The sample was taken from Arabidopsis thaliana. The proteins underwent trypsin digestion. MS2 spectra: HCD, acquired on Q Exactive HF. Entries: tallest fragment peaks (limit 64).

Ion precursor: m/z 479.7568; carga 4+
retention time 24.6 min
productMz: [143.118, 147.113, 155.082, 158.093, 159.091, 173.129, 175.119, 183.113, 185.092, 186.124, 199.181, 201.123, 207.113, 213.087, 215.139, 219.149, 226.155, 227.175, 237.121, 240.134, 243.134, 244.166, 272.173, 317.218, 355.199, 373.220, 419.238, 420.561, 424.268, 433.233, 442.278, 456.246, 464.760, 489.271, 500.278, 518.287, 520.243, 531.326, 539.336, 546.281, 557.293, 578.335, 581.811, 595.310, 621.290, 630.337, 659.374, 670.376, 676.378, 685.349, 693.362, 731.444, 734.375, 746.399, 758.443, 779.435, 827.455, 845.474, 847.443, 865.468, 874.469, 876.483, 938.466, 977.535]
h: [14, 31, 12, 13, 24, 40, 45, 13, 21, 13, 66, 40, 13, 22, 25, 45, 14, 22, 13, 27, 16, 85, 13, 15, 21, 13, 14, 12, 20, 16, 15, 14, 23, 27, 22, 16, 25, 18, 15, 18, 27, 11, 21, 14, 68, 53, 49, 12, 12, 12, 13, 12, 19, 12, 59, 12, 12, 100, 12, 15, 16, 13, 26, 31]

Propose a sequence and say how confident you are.
IIEKPM[Oxidation]HIGFLTM[Oxidation]EPK [almost certain]

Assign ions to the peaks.
y2 244.166 | y5 621.290 | a2 199.181 | y1 147.113 | y5-CH4SO 557.293 | y8 938.466 | y4 520.243 | b2 227.175 | y3-H2O 355.199 | y6 734.375 | y8-CH4SO 874.469 | b7 2+ 433.233 | b9 2+ 518.287 | b7 865.468 | y4-CH4SO 456.246 | y2-H2O 226.155 | y6-CH4SO 670.376 | b7-H2O 847.443

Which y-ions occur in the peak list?
y1, y2, y4, y5, y6 and y8.

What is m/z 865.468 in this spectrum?
It is b7 at m/z 865.468: the first 7 residues (IIEKPMH), charge 1+.

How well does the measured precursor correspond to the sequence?
Calculation gives m/z 479.7560, hence an error of +1.8 ppm.